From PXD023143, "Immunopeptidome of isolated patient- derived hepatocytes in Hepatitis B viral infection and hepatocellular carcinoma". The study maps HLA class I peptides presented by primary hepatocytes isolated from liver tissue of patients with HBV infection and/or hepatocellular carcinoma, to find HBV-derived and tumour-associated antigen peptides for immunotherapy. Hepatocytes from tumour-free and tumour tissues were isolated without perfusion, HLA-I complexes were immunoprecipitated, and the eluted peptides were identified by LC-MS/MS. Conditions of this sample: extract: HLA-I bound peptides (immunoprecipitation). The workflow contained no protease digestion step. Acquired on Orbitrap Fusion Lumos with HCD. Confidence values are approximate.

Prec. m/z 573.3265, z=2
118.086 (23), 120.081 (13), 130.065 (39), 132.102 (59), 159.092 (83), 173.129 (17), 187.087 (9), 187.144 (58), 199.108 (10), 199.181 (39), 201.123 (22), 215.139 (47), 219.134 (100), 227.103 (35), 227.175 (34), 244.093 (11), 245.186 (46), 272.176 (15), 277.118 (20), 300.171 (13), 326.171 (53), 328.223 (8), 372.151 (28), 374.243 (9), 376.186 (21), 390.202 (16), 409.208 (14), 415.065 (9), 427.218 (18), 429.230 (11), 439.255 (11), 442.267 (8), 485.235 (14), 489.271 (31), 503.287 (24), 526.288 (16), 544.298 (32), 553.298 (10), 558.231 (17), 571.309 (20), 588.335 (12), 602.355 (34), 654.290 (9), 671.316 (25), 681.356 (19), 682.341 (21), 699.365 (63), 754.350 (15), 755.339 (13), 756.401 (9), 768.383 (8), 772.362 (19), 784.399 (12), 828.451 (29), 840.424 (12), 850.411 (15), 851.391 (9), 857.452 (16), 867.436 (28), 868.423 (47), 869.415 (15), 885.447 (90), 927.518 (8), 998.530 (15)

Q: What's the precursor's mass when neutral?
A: 1144.638 Da, found by subtracting 1.00728 from the m/z and multiplying the difference by 2.

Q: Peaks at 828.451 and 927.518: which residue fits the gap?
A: The gap is 99.067, which matches valine (V), residue mass 99.068.

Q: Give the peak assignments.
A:
- y1, 118.09
- y2, 219.13
- y5, 544.30
- b2, 227.18
- b3, 374.24
- b4, 503.29
- b5, 602.36
- b7, 828.45
- b8, 927.52
- y2-H2O, 201.12
- y4-H2O, 429.23
- y5-H2O, 526.29
- a2, 199.18
- int(EVP), 326.17
- int(FEV), 376.19
- int(LFE), 390.20
- int(PEVT), 427.22
- int(LFEV), 489.27
- imm. F, 120.08

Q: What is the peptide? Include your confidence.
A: ILFEVPEVTV
Chance of being right: 99%